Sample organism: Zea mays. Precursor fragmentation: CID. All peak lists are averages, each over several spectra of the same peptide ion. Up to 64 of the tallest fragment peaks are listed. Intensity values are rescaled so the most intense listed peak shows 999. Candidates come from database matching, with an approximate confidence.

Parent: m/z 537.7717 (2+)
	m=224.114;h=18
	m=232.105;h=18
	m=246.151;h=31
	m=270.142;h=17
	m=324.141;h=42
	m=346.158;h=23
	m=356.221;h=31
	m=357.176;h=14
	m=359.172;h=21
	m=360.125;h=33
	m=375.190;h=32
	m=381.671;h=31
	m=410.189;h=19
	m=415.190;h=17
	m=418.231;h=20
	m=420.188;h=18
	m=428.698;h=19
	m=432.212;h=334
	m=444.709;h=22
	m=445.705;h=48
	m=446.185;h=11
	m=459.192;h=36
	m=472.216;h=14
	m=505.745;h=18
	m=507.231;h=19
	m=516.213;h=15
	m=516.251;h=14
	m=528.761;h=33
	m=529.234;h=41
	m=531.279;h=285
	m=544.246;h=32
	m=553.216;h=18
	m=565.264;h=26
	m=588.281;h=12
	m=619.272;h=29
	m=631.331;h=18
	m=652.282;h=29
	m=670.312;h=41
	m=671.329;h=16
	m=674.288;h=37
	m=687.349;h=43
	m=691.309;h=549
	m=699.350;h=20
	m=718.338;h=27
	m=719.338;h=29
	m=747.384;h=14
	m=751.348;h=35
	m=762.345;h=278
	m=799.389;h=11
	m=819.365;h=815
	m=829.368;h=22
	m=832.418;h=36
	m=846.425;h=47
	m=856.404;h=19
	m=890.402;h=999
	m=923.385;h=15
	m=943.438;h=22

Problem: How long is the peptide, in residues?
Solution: 11 amino acid residues.

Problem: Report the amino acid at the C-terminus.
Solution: Arginine (R).

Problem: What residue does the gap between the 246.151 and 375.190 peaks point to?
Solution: They sit 129.039 apart, and that matches glutamate (E) (residue mass 129.043).

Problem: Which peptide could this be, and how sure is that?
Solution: ALAGAC(cam)VGEAR
Confidence: near certain, 99%

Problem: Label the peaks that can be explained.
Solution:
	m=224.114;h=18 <n/a>
	m=232.105;h=18 <n/a>
	m=246.151;h=31 <y2>
	m=270.142;h=17 <n/a>
	m=324.141;h=42 <n/a>
	m=346.158;h=23 <y6++>
	m=356.221;h=31 <n/a>
	m=357.176;h=14 <internal-VGEA>
	m=359.172;h=21 <n/a>
	m=360.125;h=33 <internal-AGAC(cam)>
	m=375.190;h=32 <y3>
	m=381.671;h=31 <y7++>
	m=410.189;h=19 <y8++>
	m=415.190;h=17 <y4-NH3>
	m=418.231;h=20 <n/a>
	m=420.188;h=18 <n/a>
	m=428.698;h=19 <n/a>
	m=432.212;h=334 <y4>
	m=444.709;h=22 <n/a>
	m=445.705;h=48 <y9++>
	m=446.185;h=11 <n/a>
	m=459.192;h=36 <n/a>
	m=472.216;h=14 <n/a>
	m=505.745;h=18 <n/a>
	m=507.231;h=19 <n/a>
	m=516.213;h=15 <n/a>
	m=516.251;h=14 <a6>
	m=528.761;h=33 <parent-H2O++>
	m=529.234;h=41 <n/a>
	m=531.279;h=285 <y5>
	m=544.246;h=32 <b6>
	m=553.216;h=18 <n/a>
	m=565.264;h=26 <n/a>
	m=588.281;h=12 <n/a>
	m=619.272;h=29 <n/a>
	m=631.331;h=18 <n/a>
	m=652.282;h=29 <n/a>
	m=670.312;h=41 <n/a>
	m=671.329;h=16 <n/a>
	m=674.288;h=37 <y6-NH3>
	m=687.349;h=43 <n/a>
	m=691.309;h=549 <y6>
	m=699.350;h=20 <n/a>
	m=718.338;h=27 <n/a>
	m=719.338;h=29 <n/a>
	m=747.384;h=14 <n/a>
	m=751.348;h=35 <n/a>
	m=762.345;h=278 <y7>
	m=799.389;h=11 <n/a>
	m=819.365;h=815 <y8>
	m=829.368;h=22 <b9>
	m=832.418;h=36 <n/a>
	m=846.425;h=47 <n/a>
	m=856.404;h=19 <n/a>
	m=890.402;h=999 <y9>
	m=923.385;h=15 <n/a>
	m=943.438;h=22 <n/a>